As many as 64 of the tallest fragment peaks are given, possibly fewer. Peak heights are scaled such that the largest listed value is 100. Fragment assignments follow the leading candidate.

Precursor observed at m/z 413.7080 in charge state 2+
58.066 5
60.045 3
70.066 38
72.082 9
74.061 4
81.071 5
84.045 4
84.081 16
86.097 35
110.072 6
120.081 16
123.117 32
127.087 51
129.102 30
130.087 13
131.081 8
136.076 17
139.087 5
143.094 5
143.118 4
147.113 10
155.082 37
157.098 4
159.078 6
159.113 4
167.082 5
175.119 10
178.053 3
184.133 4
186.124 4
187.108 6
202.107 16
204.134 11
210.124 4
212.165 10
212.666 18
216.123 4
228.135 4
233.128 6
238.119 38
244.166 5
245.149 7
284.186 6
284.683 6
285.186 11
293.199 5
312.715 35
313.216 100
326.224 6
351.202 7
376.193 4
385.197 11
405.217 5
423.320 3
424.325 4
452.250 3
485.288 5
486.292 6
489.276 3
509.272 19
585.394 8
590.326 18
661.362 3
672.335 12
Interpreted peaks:
m/z 147.113: y1
m/z 204.134: y2
m/z 351.202: y3
m/z 452.250: y4
m/z 509.272: y5
m/z 672.335: y6
m/z 385.197: y7++
m/z 155.082: b2
m/z 129.102: y1-H2O
m/z 130.087: y1-NH3
m/z 186.124: y2-H2O
m/z 187.108: y2-NH3
m/z 376.193: y7-H2O++
m/z 127.087: a2
m/z 70.066: imm. P
m/z 74.061: imm. T
m/z 84.081: imm. K-NH3
m/z 120.081: imm. F
m/z 136.076: imm. Y
Best hit: GPYGTFGK (confident, 99%)
Molecular formula: C39H55N9O11 | Monoisotopic mass: 825.4021 Da | Precursor error: -0.8 ppm | Intensity explained: 39% | Backbone bonds with an ion: 7 of 7 | Taxon: Ectocarpus siliculosus | Precursor neutral mass: 825.401 Da | Specificity: one end was not made by the enzyme | Residues whose order the peaks leave open: none

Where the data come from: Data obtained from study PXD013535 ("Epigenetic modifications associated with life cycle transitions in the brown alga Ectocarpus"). Taxon: Ectocarpus siliculosus. The sample was digested using trypsin. Instrument: Q Exactive HF-X; fragmentation: HCD.